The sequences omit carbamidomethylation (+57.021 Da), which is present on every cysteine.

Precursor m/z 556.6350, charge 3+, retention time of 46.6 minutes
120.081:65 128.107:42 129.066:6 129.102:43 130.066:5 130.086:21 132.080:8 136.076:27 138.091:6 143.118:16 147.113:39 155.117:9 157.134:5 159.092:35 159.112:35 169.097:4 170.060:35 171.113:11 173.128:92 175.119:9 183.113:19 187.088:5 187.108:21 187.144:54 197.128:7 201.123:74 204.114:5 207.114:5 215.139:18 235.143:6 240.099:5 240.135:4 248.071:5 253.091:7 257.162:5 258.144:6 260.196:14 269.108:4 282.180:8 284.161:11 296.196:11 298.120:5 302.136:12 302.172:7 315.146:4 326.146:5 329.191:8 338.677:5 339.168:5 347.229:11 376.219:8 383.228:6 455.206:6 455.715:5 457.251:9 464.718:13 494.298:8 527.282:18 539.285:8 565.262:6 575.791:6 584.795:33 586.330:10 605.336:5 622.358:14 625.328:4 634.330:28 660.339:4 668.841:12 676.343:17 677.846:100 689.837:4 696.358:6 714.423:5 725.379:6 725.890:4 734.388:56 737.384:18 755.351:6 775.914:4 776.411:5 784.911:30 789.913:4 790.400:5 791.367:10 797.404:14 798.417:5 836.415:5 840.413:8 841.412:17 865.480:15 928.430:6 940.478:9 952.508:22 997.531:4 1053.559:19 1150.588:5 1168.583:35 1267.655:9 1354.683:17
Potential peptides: {"VTISVDTSKN[Deamidated]QFSLK": 0.95}
PTMs: deamidation on N10 | Formula: C73H122N18O26 | Error: +3.2 ppm | Intensity explained: 67% | Bonds covered: 14 of 14 | Measured neutral mass: 1666.883 Da
Fragment assignments: 677.85 y12 2+; 173.13 a2; 201.12 b2; 120.08 imm F; 734.39 y13 2+; 187.14 internal TI-CO; 129.10 y1-H2O; 147.11 y1; 159.11 internal SV-CO; 1168.58 y10; 584.80 y10 2+; 784.91 y14 2+; 634.33 y11 2+; 952.51 y8; 187.11 internal SV; 130.09 y1-NH3; 183.11 b2-H2O; 1053.56 y9; 215.14 internal TI; 527.28 y9 2+; 737.38 y6; 1354.68 y12; 865.48 y7; 260.20 y2; 622.36 y5; 302.14 internal SVD; 668.84 y12-H2O 2+; 347.23 y3; 284.16 internal TIS-H2O; 296.20 b3-H2O; 457.25 b9-H2O 2+; 1267.66 y11; 494.30 y4; 302.17 internal TIS; 197.13 internal TI-H2O; 725.38 y13-H2O 2+; 575.79 y10-H2O 2+; 383.23 b4-H2O; 776.41 y14-H2O 2+ M+1; 775.91 y14-H2O 2+; 625.33 y11-H2O 2+; 169.10 internal SV-H2O

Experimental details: Taxon: Homo sapiens. Sample details: material: serum antibodies; clinical group: pemphigus; extract: desmoglein affinity column unbound fraction; method: LC-MS/MS, Q Exactive Plus. Fragmentation = HCD.